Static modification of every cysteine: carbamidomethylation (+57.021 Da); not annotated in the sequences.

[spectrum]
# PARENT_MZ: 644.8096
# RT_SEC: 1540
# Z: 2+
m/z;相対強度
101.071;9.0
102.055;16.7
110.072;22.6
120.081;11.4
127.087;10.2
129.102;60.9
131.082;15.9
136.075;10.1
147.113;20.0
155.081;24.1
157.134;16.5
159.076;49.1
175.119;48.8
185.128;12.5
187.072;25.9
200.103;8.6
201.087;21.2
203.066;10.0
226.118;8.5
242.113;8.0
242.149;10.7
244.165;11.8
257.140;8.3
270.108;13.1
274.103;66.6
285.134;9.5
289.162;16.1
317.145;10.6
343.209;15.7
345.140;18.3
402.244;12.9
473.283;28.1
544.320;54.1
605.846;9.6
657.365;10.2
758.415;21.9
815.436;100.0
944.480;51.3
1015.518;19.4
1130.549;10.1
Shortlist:
1. ASDAEGDVAALNR (prob. 0.99)
PTMs: none
Mass error: -0.7 ppm
Intensity explained: 70%
Bonds covered: 10 of 12
Species: Canis lupus
Precursor neutral mass: 1287.605 Da
Peak assignments: 175.119 (y1); 289.162 (y2); 402.244 (y3); 473.283 (y4); 544.320 (y5); 758.415 (y7); 815.436 (y8); 944.480 (y9); 1015.518 (y10); 1130.549 (y11); 159.076 (b2); 274.103 (b3); 345.140 (b4); 131.082 (a2); 317.145 (a4); 157.134 (int AL-CO); 185.128 (int AL); 187.072 (int DA); 201.087 (int AE); 203.066 (int SD); 242.149 (int VAA); 102.055 (imm(E))

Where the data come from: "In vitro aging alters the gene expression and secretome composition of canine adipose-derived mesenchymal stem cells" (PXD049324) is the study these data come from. The sample analysed here came from Canis lupus familiaris. Cleavage enzyme: trypsin. Acquired on Q Exactive Plus.